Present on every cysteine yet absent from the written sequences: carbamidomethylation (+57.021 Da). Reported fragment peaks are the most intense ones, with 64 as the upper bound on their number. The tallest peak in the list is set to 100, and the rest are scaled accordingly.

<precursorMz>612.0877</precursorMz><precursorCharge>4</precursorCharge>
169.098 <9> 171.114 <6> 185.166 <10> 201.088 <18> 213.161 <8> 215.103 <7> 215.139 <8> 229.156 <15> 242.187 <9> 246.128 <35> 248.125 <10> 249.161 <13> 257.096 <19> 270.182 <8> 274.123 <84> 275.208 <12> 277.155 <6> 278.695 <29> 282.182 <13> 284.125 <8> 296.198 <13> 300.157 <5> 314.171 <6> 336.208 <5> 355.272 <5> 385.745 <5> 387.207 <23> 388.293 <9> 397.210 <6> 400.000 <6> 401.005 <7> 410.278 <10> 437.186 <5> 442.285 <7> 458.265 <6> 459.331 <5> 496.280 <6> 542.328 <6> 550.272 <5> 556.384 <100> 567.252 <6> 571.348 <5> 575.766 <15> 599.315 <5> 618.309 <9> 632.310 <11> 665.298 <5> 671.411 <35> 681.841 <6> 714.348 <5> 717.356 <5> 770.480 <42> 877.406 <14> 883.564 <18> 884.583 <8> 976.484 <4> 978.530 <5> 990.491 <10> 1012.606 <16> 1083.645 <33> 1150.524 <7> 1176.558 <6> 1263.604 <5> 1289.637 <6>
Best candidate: LCLYDGKEGNLVAEIVDPALKK 0.99
Mods: only the fixed ones
Chemical formula: C109H181N27O34S
Explained intensity: 80%
Bond coverage: 15 of 21
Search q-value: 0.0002
Protein match: Actin-interacting protein 1 (NEMVEDRAFT_v1g164461, A7RZB4)
Precursor neutral mass: 2444.322 Da
Order not fixed by the main ion series: L1-C2, G6-N10
Matched peaks:
169.098 → internal PA
171.114 → internal VA
185.166 → internal LV-28
201.088 → internal AE
213.161 → internal LV
215.103 → internal VD
242.187 → internal LK
246.128 → a2
249.161 → internal LY-28
270.182 → y5-17^2+
274.123 → b2
275.208 → y2
277.155 → internal LY
278.695 → y5^2+
282.182 → internal PAL
284.125 → internal DPA
300.157 → internal VAE
314.171 → internal AEI
336.208 → y6^2+
385.745 → y7^2+
387.207 → b3
388.293 → y3
397.210 → internal DPAL
410.278 → internal PALK
437.186 → internal CLY
442.285 → y8^2+
459.331 → y4
542.328 → y10^2+
550.272 → b4
556.384 → y5
567.252 → b10-17^2+
575.766 → b10^2+
632.310 → b11^2+
665.298 → b5
671.411 → y6
681.841 → b12^2+
717.356 → b13^2+
770.480 → y7
883.564 → y8
1012.606 → y9
1083.645 → y10
1150.524 → b10
1263.604 → b11

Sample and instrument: Sample species: Nematostella vectensis. Experimental condition: material: whole polyps (3 females pooled); strain: North Carolina population; treatment: control (20 °C, normal conditions). enzyme=trypsin. Spectra from Q Exactive, fragmentation method HCD.